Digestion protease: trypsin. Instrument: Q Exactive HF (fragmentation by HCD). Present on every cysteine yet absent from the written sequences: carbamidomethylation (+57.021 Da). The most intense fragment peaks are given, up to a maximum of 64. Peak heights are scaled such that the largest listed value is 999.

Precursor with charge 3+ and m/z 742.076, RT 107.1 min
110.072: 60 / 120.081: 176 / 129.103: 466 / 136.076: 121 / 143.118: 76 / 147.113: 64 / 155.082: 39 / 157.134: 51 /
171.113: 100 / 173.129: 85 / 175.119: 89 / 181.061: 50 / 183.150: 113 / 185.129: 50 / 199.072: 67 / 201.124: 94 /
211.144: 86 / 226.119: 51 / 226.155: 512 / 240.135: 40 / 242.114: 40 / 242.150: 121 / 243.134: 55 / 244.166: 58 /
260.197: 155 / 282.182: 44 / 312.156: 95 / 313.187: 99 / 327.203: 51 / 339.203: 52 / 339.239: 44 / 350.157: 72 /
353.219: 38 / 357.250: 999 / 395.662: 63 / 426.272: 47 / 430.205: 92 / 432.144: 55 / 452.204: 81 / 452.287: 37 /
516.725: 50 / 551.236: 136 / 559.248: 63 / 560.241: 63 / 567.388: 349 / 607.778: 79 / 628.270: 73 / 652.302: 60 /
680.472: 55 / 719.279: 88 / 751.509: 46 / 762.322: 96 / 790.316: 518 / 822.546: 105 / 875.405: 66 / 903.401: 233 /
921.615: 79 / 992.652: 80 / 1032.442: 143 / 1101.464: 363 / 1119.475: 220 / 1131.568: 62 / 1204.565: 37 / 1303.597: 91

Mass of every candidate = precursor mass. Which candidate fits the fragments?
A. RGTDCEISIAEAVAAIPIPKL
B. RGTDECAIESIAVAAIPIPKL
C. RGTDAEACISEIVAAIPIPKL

B
Counting the matched b and y ions gives 12 for A, 21 for B and 10 for C.

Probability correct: 0.99
Peaks accounted for: 260.20 [y2+]; 357.25 [y3+]; 567.39 [y5+]; 680.47 [y6+]; 751.51 [y7+]; 822.55 [y8+]; 921.62 [y9+]; 992.65 [y10+]; 430.21 [b4+]; 559.25 [b5+]; 719.28 [b6+]; 790.32 [b7+]; 395.66 [b7++]; 903.40 [b8+]; 452.20 [b8++]; 1032.44 [b9+]; 516.73 [b9++]; 1119.48 [b10+]; 560.24 [b10++]; 1303.60 [b12+]; 652.30 [b12++]; 339.24 [y3-H2O+]; 1101.46 [b10-H2O+]; 551.24 [b10-H2O++]; 607.78 [b11-H2O++]; 762.32 [a7+]; 875.41 [a8+]; 143.12 [int. AV-CO]; 157.13 [int. AI-CO]; 171.11 [int. AV]; 173.13 [int. SI-CO]; 183.15 [int. IP-CO]; 185.13 [int. AI]; 201.12 [int. SI]; 211.14 [int. IP]; 226.16 [int. PK]; 242.15 [int. AVA]; 243.13 [int. IE]; 282.18 [int. AIP]; 313.19 [int. AVAA]; 353.22 [int. AAIP]